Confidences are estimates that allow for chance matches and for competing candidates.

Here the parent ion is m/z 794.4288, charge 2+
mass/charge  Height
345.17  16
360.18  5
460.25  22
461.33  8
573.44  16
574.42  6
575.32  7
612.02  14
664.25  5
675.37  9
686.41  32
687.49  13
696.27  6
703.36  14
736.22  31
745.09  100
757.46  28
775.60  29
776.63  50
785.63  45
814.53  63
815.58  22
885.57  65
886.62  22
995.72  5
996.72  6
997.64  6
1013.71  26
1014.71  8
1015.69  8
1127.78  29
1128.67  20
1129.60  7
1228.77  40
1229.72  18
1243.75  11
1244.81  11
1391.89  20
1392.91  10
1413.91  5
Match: VPYTNQAGALIDAVR
Estimated probability: 99%
Precursor error: +0.9 ppm
Bonds covered: 12 of 14
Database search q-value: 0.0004
Neutral mass: 1586.843 Da
Peak annotations: y3 345.17, b3 360.18, y4 460.25, y5 573.44, y5 13C 574.42, b5 575.32, a6 675.37, y6 686.41, y6 13C 687.49, y13²⁺ 696.27, b6 703.36, y14-H2O²⁺ 736.22, y14²⁺ 745.09, y7 or b7-NH3 757.46, precursor-H2O²⁺ 785.63, y8 814.53, y8 13C 815.58, y9 885.57, y9 13C 886.62, y10-H2O 995.72, y10-NH3 996.72, y10 1013.71, y10 13C 1014.71, b10 1015.69, y11 1127.78, y12 1228.77, y12 13C 1229.72, b12 1243.75, b12 13C 1244.81, y13 1391.89, y13 13C 1392.91, b14 1413.91

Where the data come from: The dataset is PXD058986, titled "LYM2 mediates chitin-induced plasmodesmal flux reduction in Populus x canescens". The sample was sourced from Populus tremula x Populus alba. Leaf extract chitin magnetic-bead pull-down, SDS-PAGE, excised gel region in-gel trypsin digest, C18 stage tip; nanoLC on Acclaim PepMap RSLC, Orbitrap Velos Pro, data-dependent top15 CID in ion trap (MaxQuant peak lists). For digestion, trypsin was used. MS instrument: LTQ Orbitrap Velos. Expect fragment mass errors of up to 0.5 m/z.